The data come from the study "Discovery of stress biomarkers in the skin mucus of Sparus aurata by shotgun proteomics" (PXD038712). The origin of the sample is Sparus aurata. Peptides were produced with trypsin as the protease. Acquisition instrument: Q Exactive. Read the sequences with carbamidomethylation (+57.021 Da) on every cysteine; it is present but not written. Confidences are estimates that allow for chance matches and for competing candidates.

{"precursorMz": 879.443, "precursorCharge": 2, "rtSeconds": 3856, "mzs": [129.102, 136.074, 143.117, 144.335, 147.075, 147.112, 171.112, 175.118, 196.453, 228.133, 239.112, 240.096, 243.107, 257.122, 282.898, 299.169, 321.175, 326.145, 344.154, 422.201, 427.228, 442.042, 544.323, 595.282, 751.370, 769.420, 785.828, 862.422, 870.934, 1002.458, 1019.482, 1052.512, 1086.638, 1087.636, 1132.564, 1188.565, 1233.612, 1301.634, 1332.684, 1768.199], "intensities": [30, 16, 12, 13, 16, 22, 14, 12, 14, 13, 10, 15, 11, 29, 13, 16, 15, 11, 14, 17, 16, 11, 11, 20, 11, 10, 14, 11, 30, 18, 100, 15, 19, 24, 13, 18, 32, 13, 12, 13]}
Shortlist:
1. QNTLLHEQIQTMSSK (confidence 0.90)
Modifications: none
Molecular formula: C73H124N22O26S
Theoretical neutral mass: 1756.8778 Da
Explained intensity: 23%
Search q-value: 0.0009
From protein: Nucleoprotein TPR (TPR, A0A671WMD6)
Position in protein: 1114-1128
Taxon: Sparus aurata
Order taken from the database: Q1-N2, H6-M12
Interpreted peaks: y1-H2O (129.102); y1 (147.112); b2 (243.107); y3 (321.175); b3-H2O (326.145); b3 (344.154); precursor-NH3^2 (870.934); y10 (1188.565); y11 (1301.634)